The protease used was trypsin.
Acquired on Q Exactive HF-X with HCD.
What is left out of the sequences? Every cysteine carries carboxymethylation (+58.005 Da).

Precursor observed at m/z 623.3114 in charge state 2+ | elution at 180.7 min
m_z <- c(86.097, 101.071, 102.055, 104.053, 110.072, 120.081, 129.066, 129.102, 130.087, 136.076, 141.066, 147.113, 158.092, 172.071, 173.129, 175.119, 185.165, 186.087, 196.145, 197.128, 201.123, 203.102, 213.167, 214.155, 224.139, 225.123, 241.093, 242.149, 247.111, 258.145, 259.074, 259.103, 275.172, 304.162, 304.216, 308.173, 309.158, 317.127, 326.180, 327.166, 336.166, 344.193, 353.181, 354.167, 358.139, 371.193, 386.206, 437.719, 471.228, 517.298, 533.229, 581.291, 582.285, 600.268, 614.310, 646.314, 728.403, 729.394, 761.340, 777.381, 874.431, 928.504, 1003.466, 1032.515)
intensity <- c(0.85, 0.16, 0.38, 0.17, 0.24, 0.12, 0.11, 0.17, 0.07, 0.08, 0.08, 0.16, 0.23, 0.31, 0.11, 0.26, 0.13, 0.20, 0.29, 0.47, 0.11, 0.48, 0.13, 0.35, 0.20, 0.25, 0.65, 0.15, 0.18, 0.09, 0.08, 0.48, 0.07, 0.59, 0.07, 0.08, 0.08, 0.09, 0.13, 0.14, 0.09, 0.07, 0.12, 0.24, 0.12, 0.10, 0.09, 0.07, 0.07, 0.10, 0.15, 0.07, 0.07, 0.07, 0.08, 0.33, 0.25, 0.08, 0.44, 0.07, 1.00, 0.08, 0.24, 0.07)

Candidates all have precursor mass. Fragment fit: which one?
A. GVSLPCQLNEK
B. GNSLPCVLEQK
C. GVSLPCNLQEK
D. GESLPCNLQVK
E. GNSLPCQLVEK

Select B (GNSLPCVLEQK). Ion matches (b and y): 1 for A, 8 for B, 2 for C, 1 for D and 6 for E.

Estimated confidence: firm
Ions assigned: Imm-L/I 86.097, Imm-Q 101.071, Imm-E 102.055, y1-H2O 129.102, y1-NH3 130.087, y1 147.113, b2 172.071, b3-H2O 241.093, y2-NH3 258.145, b3 259.103, y2 275.172, y3-H2O 386.206, y7^2+ 437.719, internal-LPCV 471.228, y4 517.298, internal-PCVLE 600.268, precursor-H2O^2+ 614.310, y6 777.381, y7 874.431
Likely co-fragmented peptide: QLELDLNDER, 2+, precursor 622.81. Ions: y1 175.119, b2 242.149, y2 304.162, b3 371.193, y4 533.229, y5 646.314, y6 761.340, y8 1003.466